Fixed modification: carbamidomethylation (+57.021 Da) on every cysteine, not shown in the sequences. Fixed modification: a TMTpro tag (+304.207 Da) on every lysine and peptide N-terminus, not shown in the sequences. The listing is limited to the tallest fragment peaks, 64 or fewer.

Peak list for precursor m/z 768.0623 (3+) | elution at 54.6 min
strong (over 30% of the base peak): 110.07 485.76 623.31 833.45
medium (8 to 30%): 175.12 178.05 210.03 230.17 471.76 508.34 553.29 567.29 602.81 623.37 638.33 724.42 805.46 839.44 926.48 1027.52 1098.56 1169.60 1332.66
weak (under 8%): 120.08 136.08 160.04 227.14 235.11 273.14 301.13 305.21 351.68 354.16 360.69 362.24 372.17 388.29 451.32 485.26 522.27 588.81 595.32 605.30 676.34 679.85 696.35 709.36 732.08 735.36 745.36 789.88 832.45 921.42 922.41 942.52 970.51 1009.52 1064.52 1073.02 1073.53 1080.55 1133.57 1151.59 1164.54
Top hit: GCTPLHYAATSDTDGK [0.99]
Mods: only the fixed ones; Calculated monoisotopic mass: 2301.1556 Da; Cleavages seen: 14 of 15; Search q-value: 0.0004; Precursor neutral mass: 2301.165 Da; Order not shown by the fragments: P4-L5
Fragment matches: 110.07 = imm. H; 136.08 = imm. Y; 235.11 = internal YA; 273.14 = internal HY-CO; 301.13 = internal HY; 305.21 = tag ion; 362.24 = b1; 372.17 = internal HYA; 451.32 = y1; 485.76 = b6^2; 508.34 = y2; 522.27 = b2; 567.29 = b7^2; 595.32 = a3; 602.81 = b8^2; 605.30 = b3-H2O; 623.31 = b3; 623.37 = y3; 638.33 = b9^2; 679.85 = b10-H2O^2; 724.42 = y4; 735.36 = y11^2; 789.88 = b12^2; 805.46 = a5; 833.45 = b5; 839.44 = y5; 926.48 = y6; 942.52 = a6; 970.51 = b6; 1009.52 = y7-H2O; 1027.52 = y7; 1080.55 = y8-H2O; 1098.56 = y8; 1133.57 = b7; 1151.59 = y9-H2O; 1169.60 = y9; 1332.66 = y10

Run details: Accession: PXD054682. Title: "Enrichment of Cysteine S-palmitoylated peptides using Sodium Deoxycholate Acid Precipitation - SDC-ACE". The study covers Acyrthosiphon pisum and Mus musculus. The sample was digested using trypsin. Fragmentation = HCD.